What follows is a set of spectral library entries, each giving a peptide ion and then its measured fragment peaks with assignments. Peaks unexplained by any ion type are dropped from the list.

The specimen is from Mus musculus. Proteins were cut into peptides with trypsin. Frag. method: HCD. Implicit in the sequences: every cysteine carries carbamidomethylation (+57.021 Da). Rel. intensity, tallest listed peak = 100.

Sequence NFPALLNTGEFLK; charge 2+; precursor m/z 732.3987
120.0809 (rel. int. 83) <Imm-F>,
129.1024 (rel. int. 33) <y1-H2O>,
130.0861 (rel. int. 14) <y1-NH3>,
141.1023 (rel. int. 26) <internal-PA-CO>,
147.1125 (rel. int. 34) <y1>,
157.1334 (rel. int. 36) <internal-AL-CO>,
169.0971 (rel. int. 52) <internal-PA>,
185.1284 (rel. int. 36) <internal-AL>,
234.1234 (rel. int. 100) <a2>,
262.1180 (rel. int. 18) <b2>,
282.1808 (rel. int. 29) <internal-PAL>,
359.1689 (rel. int. 11) <b3>,
593.3287 (rel. int. 12) <y5>,
601.8421 (rel. int. 30) <y11²⁺>,
694.3704 (rel. int. 11) <y6>,
808.4189 (rel. int. 31) <y7>,
921.5029 (rel. int. 40) <y8>,
1034.5907 (rel. int. 27) <y9>,
1105.6223 (rel. int. 18) <y10>,
1202.6742 (rel. int. 43) <y11>
Confidence: 99%